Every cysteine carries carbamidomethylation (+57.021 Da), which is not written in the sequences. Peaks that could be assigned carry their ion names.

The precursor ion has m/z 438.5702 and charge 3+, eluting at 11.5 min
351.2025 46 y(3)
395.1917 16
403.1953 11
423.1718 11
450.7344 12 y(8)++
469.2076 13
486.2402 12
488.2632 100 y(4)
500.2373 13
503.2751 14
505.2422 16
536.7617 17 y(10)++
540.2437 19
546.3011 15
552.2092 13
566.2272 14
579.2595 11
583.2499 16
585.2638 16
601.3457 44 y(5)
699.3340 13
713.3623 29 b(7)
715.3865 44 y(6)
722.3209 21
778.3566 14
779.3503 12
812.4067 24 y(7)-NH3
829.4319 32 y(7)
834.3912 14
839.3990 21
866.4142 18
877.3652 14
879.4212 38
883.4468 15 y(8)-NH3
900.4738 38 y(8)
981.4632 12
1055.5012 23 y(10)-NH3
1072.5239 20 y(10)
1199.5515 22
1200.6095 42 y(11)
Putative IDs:
- LKGDANNLHGFK	almost certain
Formula: C58H92N18O17
Calculated mass: 1312.6888 Da
Matched intensity: 54%
Bonds covered: 8 of 11
Order taken from the database: G3-D4, G10-K12

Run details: The sample was sourced from Adineta vaga. Soluble protein extraction by Dounce lysis, dialysis, FASP tryptic digestion, nanoUHPLC (C18 25 cm) on timsTOF Pro (Bruker) nanoLC-MS/MS. The protease used was trypsin. Source instrument: timsTOF Pro.